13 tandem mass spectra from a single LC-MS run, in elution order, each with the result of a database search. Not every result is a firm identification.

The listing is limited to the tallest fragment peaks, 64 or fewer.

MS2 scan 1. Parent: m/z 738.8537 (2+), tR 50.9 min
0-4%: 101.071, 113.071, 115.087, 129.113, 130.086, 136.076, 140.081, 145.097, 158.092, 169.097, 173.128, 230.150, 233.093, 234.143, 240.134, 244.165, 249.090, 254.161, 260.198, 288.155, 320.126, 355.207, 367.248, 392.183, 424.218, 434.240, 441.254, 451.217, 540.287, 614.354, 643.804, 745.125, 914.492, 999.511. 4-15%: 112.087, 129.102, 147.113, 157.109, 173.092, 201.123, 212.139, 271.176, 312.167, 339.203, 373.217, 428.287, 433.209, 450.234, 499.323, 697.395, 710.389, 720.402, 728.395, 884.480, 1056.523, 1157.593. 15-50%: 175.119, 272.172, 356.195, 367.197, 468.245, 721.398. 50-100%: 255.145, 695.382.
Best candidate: TAM[Oxidation]TGDGVNDAPALK (prob. 0.99)
Cleavage: one end was not made by the enzyme
Assignments: 129.10: y(1)-H2O; 130.09: y(1)-NH3; 145.10: a(2); 147.11: y(1); 173.09: b(2); 260.20: y(2); 320.13: b(3); 428.29: y(4); 434.24: y(9)-NH3²⁺; 499.32: y(5); 614.35: y(6); 643.80: y(13)-H2O²⁺; 710.39: y(7)-H2O; 728.40: y(7); 884.48: y(9); 999.51: y(10); 1056.52: y(11); 1157.59: y(12)

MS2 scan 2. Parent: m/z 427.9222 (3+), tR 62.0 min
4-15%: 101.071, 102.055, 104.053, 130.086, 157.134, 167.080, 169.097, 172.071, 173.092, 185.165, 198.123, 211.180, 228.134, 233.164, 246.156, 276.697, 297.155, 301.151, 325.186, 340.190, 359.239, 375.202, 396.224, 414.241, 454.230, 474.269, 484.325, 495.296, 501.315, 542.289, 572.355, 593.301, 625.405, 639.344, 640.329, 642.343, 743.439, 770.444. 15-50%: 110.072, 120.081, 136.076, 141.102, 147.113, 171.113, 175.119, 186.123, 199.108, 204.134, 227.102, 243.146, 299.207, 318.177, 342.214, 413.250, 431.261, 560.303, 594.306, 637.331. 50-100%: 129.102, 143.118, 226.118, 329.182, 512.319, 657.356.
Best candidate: AVGK[Carbamidomethyl]VIPELNGK (prob. 0.60); else [Carbamidomethyl]-AVGKVIPELNGK (prob. 0.10)
The doubt is over which residue is modified.
Assignments (top candidate): 102.06: imm(E); 129.10: y(1)-H2O; 130.09: y(1)-NH3; 143.12: a(2); 147.11: y(1); 171.11: b(2); 172.07: int. NG; 186.12: y(2)-H2O; 198.12: b(4)-H2O²⁺; 199.11: int. PE-CO; 204.13: y(2); 227.10: int. PE; 228.13: b(3); 243.15: int. GK[Carbamidomethyl]; 301.15: y(3)-NH3; 318.18: y(3); 329.18: y(6)²⁺; 342.21: int. VGK[Carbamidomethyl]; 396.22: b(4)-NH3; 413.25: b(4); 431.26: y(4); 454.23: int. PELN; 484.33: a(5); 495.30: b(5)-NH3; 512.32: b(5); 542.29: y(5)-H2O; 560.30: y(5); 625.41: b(6); 639.34: y(6)-H2O; 640.33: y(6)-NH3; 657.36: y(6); 770.44: y(7)

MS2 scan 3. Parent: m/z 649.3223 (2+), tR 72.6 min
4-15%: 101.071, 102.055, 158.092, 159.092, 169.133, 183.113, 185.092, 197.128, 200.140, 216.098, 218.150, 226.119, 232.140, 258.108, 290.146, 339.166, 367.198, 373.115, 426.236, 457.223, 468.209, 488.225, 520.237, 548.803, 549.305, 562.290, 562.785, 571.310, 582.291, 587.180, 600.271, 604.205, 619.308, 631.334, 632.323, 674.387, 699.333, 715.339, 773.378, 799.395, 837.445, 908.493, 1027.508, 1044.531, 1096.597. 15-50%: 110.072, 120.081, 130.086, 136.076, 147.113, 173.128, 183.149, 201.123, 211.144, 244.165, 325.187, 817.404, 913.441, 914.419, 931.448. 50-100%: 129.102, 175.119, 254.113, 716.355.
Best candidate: [Formyl]-GAPLNTPVTEDR (prob. 0.85)
Protein: Electron transfer flavoprotein-ubiquinone oxidoreductase, mitochondrial (Etfdh, Q921G7)
Assignments: 102.06: imm(E); 158.09: y(1)-NH3; 169.13: int. PV-CO; 173.13: int. VT-CO; 175.12: y(1); 183.11: int. VT-H2O; 183.15: int. PL-CO; 197.13: int. PV; 201.12: int. VT; 211.14: int. PL; 216.10: int. NT; 226.12: a(3); 254.11: b(3); 290.15: y(2); 325.19: int. PLN; 367.20: b(4); 426.24: int. PLNT; 457.22: y(8)-H2O²⁺; 520.24: y(4); 562.29: y(10)-H2O²⁺; 562.79: y(10)-NH3²⁺; 582.29: b(6); 619.31: y(5); 699.33: y(6)-NH3; 716.36: y(6); 799.40: y(7)-H2O; 817.40: y(7); 913.44: y(8)-H2O; 914.42: y(8)-NH3; 931.45: y(8); 1027.51: y(9)-NH3; 1044.53: y(9)

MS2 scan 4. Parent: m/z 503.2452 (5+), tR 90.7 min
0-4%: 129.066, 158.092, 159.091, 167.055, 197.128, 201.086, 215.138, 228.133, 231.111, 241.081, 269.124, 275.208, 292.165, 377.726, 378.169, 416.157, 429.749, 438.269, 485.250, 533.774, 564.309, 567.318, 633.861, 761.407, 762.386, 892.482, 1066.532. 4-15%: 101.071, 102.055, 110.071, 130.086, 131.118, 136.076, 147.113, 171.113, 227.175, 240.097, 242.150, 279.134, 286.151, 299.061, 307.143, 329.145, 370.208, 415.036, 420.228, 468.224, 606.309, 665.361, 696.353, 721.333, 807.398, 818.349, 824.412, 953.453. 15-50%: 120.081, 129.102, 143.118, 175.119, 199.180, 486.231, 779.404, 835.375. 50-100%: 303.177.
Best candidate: LQQFFN[Deamidated]HHM[Oxidation]FVLEQEEYKK (prob. 0.85)
Assignments: 101.07: imm(Q); 102.06: imm(E); 110.07: imm(H); 120.08: imm(F); 129.10: y(1)-H2O; 130.09: y(1)-NH3; 136.08: imm(Y); 147.11: y(1); 242.15: b(2); 275.21: y(2); 370.21: b(3); 438.27: y(3); 468.22: y(7)-H2O²⁺; 533.77: y(8)²⁺; 567.32: y(4); 696.35: y(5); 824.41: y(6); 953.45: y(7); 1066.53: y(8)

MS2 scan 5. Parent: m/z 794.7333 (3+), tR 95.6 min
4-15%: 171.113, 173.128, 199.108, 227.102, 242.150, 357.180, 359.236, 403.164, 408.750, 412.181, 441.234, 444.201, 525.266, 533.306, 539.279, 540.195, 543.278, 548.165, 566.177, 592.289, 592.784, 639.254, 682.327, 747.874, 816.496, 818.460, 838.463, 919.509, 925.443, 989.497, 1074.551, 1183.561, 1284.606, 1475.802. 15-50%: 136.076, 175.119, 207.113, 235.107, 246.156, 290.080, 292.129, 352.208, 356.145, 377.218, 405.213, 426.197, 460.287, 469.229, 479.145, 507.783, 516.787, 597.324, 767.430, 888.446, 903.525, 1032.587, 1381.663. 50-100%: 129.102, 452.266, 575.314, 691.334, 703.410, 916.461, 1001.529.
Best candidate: YAGLKPEELPTC[Trioxidation]ESLKDTIAR (prob. 0.90)
Protein: Phosphoglycerate mutase 2 (Pgam2, O70250)
Assignments: 136.08: imm(Y); 171.11: int. GL; 175.12: y(1); 199.11: int. PT; 207.11: a(2); 227.10: int. PE; 235.11: b(2); 242.15: int. AGL; 246.16: y(2); 292.13: b(3); 352.21: y(6)²⁺; 356.15: int. PEE; 359.24: y(3); 377.22: a(4); 405.21: b(4); 408.75: y(7)²⁺; 441.23: int. ELPT; 452.27: y(8)²⁺; 460.29: y(4); 469.23: int. PEEL; 479.15: int. PTC[Trioxidation]E; 507.78: y(9)-H2O²⁺; 516.79: y(9)²⁺; 533.31: b(5); 566.18: int. PTC[Trioxidation]ES; 575.31: y(5); 592.29: y(10)²⁺; 682.33: y(12)-H2O²⁺; 691.33: y(12)²⁺; 703.41: y(6); 747.87: y(13)²⁺; 816.50: y(7); 888.45: b(8); 903.53: y(8); 925.44: y(16)²⁺; 989.50: y(17)²⁺; 1001.53: b(9); 1074.55: y(19)²⁺; 1183.56: y(10); 1284.61: y(11); 1381.66: y(12)

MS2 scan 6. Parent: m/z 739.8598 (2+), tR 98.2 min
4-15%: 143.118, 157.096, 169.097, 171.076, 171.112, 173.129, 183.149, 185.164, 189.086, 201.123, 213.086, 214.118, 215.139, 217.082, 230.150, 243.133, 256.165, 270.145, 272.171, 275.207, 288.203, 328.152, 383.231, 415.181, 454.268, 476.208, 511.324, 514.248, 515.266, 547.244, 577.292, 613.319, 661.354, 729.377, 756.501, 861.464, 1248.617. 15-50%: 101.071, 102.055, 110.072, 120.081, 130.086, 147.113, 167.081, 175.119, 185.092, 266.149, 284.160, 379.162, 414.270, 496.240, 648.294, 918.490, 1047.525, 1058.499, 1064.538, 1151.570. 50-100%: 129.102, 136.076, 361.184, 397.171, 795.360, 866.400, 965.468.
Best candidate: [Formyl]-TTPSVVAFTADGER (prob. 0.80); else TT[Formyl]PSVVAFTADGER (prob. 0.05)
The doubt is over which residue is modified.
Protein: Stress-70 protein, mitochondrial (Hspa9, P38647)
Assignments (top candidate): 102.06: a(1); 120.08: imm(F); 143.12: int. VA-CO; 157.10: int. PS-CO; 167.08: int. PS-H2O; 171.11: int. VA; 175.12: y(1); 185.09: int. PS; 213.09: b(2)-H2O; 266.15: int. PSV-H2O; 284.16: int. PSV; 328.15: b(3); 361.18: y(3); 383.23: int. PSVV; 397.17: b(4)-H2O; 415.18: b(4); 454.27: int. PSVVA; 476.21: y(4); 496.24: b(5)-H2O; 514.25: b(5); 547.24: y(5); 613.32: b(6); 648.29: y(6); 795.36: y(7); 866.40: y(8); 965.47: y(9); 1047.53: y(10)-NH3; 1064.54: y(10); 1151.57: y(11); 1248.62: y(12)

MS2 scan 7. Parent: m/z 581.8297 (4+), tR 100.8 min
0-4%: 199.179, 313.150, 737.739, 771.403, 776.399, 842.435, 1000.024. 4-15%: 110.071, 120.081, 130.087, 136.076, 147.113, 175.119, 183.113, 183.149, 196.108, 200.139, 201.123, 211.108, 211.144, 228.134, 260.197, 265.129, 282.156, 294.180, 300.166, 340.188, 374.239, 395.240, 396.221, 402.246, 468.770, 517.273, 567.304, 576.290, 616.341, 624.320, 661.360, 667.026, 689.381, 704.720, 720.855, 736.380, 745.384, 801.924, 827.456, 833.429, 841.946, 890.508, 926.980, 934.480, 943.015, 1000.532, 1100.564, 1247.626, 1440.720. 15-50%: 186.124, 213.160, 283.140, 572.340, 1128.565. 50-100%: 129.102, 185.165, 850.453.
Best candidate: LVINGKPIT[Formyl]IFQERDPTNIK (prob. 0.85)
Assignments: 120.08: imm(F); 129.10: y(1)-H2O; 130.09: y(1)-NH3; 147.11: y(1); 183.15: int. PI-CO; 185.17: a(2); 186.12: int. GK; 200.14: int. IN-CO; 211.14: int. PI; 213.16: b(2); 228.13: int. IN; 260.20: y(2); 300.17: int. NGK; 313.15: int. PTN; 340.19: int. PIT[Formyl]; 374.24: y(3); 567.30: y(14)³⁺; 572.34: y(5); 624.32: y(10)²⁺; 667.03: y(17)³⁺; 704.72: y(18)³⁺; 736.38: y(12)-H2O²⁺; 737.74: y(19)³⁺; 745.38: y(12)²⁺; 801.92: y(13)²⁺; 841.95: y(14)-NH3²⁺; 850.45: y(14)²⁺; 943.02: y(16)²⁺; 1000.02: y(17)²⁺; 1000.53: y(17)²⁺ M+1; 1100.56: y(9); 1247.63: y(10)

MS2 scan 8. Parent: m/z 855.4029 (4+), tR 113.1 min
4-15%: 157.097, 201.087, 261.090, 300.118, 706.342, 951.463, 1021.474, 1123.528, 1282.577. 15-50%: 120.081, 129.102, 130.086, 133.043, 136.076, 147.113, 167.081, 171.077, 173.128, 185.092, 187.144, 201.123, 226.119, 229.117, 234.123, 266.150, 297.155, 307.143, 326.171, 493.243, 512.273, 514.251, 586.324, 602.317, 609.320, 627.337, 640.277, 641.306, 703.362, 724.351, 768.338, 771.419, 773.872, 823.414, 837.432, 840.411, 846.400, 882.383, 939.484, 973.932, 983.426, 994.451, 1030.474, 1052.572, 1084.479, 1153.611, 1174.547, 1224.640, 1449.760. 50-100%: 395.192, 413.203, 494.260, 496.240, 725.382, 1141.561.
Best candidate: [Formyl]-SLPSVETLGC[Carbamidomethyl]TSVIC[Carbamidomethyl]SDKTGTLTTNQM[Oxidation]SVC[Carbamidomethyl]K (prob. 0.85)
Protein: Sarcoplasmic/endoplasmic reticulum calcium ATPase 1 (Atp2a1, Q8R429)
Assignments: 129.10: y(1)-H2O; 130.09: y(1)-NH3; 133.04: imm(C(cam)); 147.11: y(1); 157.10: int. PS-CO; 167.08: int. PS-H2O; 185.09: int. PS; 201.12: a(2); 229.12: b(2); 307.14: y(2); 326.17: b(3); 395.19: b(4)-H2O; 413.20: b(4); 493.24: y(4); 494.26: b(5)-H2O; 512.27: b(5); 514.25: int. PSVET; 627.34: int. PSVETL; 640.28: y(5); 641.31: b(6); 724.35: b(7)-H2O; 768.34: y(6); 837.43: b(8)-H2O; 882.38: y(7); 973.93: y(17)²⁺; 983.43: y(8); 1021.47: y(18)-H2O²⁺; 1030.47: y(18)²⁺; 1084.48: y(9); 1123.53: y(20)²⁺; 1282.58: y(23)²⁺

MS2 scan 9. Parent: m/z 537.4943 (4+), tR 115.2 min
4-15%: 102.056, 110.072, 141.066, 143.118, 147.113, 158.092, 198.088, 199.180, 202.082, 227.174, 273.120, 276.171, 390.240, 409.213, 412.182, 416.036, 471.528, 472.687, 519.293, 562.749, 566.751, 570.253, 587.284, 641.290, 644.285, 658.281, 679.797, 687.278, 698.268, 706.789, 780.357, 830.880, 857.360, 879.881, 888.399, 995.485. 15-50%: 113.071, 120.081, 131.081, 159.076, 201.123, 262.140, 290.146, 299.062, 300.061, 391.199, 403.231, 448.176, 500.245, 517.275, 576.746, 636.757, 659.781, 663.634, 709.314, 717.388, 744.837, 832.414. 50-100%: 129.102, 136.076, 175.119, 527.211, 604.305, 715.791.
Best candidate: GTGGVDTAAVADVYDISNIDR and a calcium ion in place of two protons (+37.947 Da), position not fixed by the fragments (prob. 0.90)
Protein: Creatine kinase S-type, mitochondrial (Ckmt2, Q6P8J7)
Assignments: 131.08: a(2); 136.08: imm(Y); 141.07: b(2)-H2O; 158.09: y(1)-NH3; 159.08: b(2); 175.12: y(1); 198.09: b(3)-H2O; 201.12: int. IS; 202.08: int. SN; 273.12: b(4); 290.15: y(2); 403.23: y(3); 500.25: y(4)-NH3; 517.28: y(4); 570.25: b(7)-H2O; 587.28: y(5)-NH3; 604.31: y(5); 641.29: b(8)-H2O; 659.78: y(11)²⁺; 709.31: y(12)²⁺; 717.39: y(6); 744.84: y(13)²⁺; 780.36: y(14)²⁺; 830.88: y(15)²⁺; 832.41: y(7); 879.88: y(16)-NH3²⁺; 888.40: y(16)²⁺; 995.49: y(8)

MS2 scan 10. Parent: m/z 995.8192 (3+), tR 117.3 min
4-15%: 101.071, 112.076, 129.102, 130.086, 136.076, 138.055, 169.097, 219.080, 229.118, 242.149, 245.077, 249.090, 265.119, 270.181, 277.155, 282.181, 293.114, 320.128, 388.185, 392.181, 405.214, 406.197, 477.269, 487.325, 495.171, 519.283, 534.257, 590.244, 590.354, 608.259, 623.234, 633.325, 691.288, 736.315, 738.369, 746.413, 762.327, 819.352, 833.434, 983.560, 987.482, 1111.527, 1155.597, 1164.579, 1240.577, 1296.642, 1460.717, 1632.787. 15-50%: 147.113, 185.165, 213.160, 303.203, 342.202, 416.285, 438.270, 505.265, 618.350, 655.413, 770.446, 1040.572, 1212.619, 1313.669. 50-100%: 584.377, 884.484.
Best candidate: IVEYLQSYDEITAM[Oxidation]TGDGVNDAPALK[Formyl]K (prob. 0.90)
Protein: Sarcoplasmic/endoplasmic reticulum calcium ATPase 1 (Atp2a1, Q8R429)
Assignments: 101.07: imm(Q); 129.10: y(1)-H2O; 130.09: y(1)-NH3; 136.08: imm(Y); 147.11: y(1); 169.10: int. AP; 185.17: a(2); 213.16: b(2); 219.08: int. AM[Oxidation]; 229.12: int. VE; 242.15: int. LQ; 245.08: int. DE; 249.09: int. M[Oxidation]T; 265.12: int. EY-CO; 270.18: int. LK[Formyl]; 277.16: int. YL; 282.18: int. PAL; 293.11: int. EY; 303.20: y(2); 320.13: int. TAM[Oxidation]; 342.20: b(3); 388.19: int. EYL-H2O; 392.18: int. VEY; 405.21: int. YLQ; 406.20: int. EYL; 416.29: y(3); 438.27: int. PALK[Formyl]; 477.27: a(4); 487.33: y(4); 495.17: int. SYDE; 505.27: b(4); 534.26: int. EYLQ; 584.38: y(5); 590.35: a(5); 618.35: b(5); 655.41: y(6); 746.41: b(6); 770.45: y(7); 833.43: b(7); 884.48: y(8); 983.56: y(9); 1040.57: y(10); 1111.53: b(9); 1155.60: y(11); 1212.62: y(12); 1240.58: b(10); 1296.64: y(13)-NH3; 1313.67: y(13); 1460.72: y(14); 1632.79: y(16)

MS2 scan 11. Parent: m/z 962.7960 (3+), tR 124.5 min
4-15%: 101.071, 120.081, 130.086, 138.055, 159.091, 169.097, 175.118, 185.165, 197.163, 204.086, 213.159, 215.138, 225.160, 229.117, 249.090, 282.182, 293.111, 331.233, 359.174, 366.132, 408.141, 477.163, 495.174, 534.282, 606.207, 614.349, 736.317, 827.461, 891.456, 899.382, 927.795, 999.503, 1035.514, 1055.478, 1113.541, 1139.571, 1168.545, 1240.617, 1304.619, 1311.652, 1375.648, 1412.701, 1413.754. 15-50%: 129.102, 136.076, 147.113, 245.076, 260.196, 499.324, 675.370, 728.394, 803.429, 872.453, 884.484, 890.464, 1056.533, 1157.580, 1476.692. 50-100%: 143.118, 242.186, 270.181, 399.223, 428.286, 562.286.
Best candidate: [Carbamidomethyl]-IVEYLQSYDEITAM[Oxidation]TGDGVNDAPALK (prob. 0.70)
Assignments: 101.07: imm(Q); 129.10: y(1)-H2O; 130.09: y(1)-NH3; 136.08: imm(Y); 143.12: a(1); 147.11: y(1); 169.10: int. AP; 215.14: int. IT; 229.12: int. VE; 242.19: a(2); 245.08: int. DE; 249.09: int. M[Oxidation]T; 260.20: y(2); 270.18: b(2); 282.18: int. PAL; 293.11: int. EY; 331.23: y(3); 366.13: int. SYD; 399.22: b(3); 408.14: int. YDE; 428.29: y(4); 495.17: int. SYDE; 499.32: y(5); 562.29: b(4); 614.35: y(6); 675.37: b(5); 728.39: y(7); 803.43: b(6); 827.46: y(8); 872.45: b(7)-H2O; 884.48: y(9); 890.46: b(7); 999.50: y(10); 1035.51: b(8)-H2O; 1056.53: y(11); 1139.57: y(12)-H2O; 1157.58: y(12); 1168.55: b(9); 1240.62: y(13)-CH4SO; 1304.62: y(13); 1311.65: y(14)-CH4SO; 1375.65: y(14); 1412.70: y(15)-CH4SO; 1476.69: y(15)

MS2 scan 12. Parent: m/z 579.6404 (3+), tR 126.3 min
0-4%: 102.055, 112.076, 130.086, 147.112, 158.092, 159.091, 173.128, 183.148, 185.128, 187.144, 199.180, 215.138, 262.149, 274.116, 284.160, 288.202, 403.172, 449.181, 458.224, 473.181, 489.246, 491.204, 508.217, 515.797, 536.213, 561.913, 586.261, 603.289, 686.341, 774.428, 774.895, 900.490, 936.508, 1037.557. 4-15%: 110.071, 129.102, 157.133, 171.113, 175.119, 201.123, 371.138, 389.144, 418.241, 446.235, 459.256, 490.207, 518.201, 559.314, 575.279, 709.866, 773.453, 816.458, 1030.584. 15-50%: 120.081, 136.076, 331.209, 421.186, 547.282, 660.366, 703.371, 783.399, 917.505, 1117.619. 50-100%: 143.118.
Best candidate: LASADIETYLLEK[Formyl]SR (prob. 0.85)
Assignments: 102.06: imm(E); 136.08: imm(Y); 157.13: a(2); 158.09: y(1)-NH3; 175.12: y(1); 185.13: b(2); 262.15: y(2); 418.24: y(3); 458.22: b(5); 547.28: y(4); 660.37: y(5); 773.45: y(6); 783.40: b(8)-H2O; 936.51: y(7); 1037.56: y(8)

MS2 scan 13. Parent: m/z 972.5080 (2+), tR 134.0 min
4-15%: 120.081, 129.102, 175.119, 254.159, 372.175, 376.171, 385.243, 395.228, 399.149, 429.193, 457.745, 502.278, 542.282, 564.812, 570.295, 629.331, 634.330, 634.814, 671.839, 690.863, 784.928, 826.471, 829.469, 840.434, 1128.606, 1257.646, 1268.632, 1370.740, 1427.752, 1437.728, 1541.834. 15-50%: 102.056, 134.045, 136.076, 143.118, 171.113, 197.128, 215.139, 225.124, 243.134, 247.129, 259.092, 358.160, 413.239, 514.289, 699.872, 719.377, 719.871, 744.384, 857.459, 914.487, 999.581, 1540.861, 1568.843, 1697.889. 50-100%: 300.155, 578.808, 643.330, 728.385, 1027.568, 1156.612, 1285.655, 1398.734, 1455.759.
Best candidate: RPFTQNLGLEELGIELD (prob. 0.99)
Protein: Dihydrolipoyl dehydrogenase, mitochondrial (Dld, O08749)
Cleavage: one end was not made by the enzyme
Assignments: 102.06: imm(E); 120.08: imm(F); 134.05: y(1); 143.12: int. LG-CO; 171.11: int. LG; 215.14: int. LE-CO; 225.12: int. LE-H2O; 243.13: int. LE; 247.13: y(2); 254.16: b(2); 259.09: int. EE; 300.16: int. GLE; 358.16: y(3)-H2O; 372.18: int. LEE; 376.17: y(3); 413.24: int. LGLE; 457.75: b(8)²⁺; 502.28: b(4); 514.29: b(9)²⁺; 570.30: b(10)-NH3²⁺; 578.81: b(10)²⁺; 634.33: b(11)-H2O²⁺; 634.81: b(11)-NH3²⁺; 643.33: b(11)²⁺; 690.86: b(12)-H2O²⁺; 699.87: b(12)²⁺; 719.38: b(13)-H2O²⁺; 719.87: b(13)-NH3²⁺; 728.39: b(13)²⁺; 744.38: b(6); 784.93: b(14)²⁺; 829.47: a(7); 840.43: b(7)-NH3; 857.46: b(7); 914.49: b(8); 1027.57: b(9); 1156.61: b(10); 1268.63: b(11)-NH3; 1285.66: b(11); 1370.74: a(12); 1398.73: b(12); 1455.76: b(13); 1568.84: b(14); 1697.89: b(15)

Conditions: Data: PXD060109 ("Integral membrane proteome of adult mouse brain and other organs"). The sample material stems from Mus musculus. Conditions of this sample: genotype: wild type; material: skeletal muscle; extract: integral membrane fraction (carbonate-extracted); time: adult. The digestion used trypsin.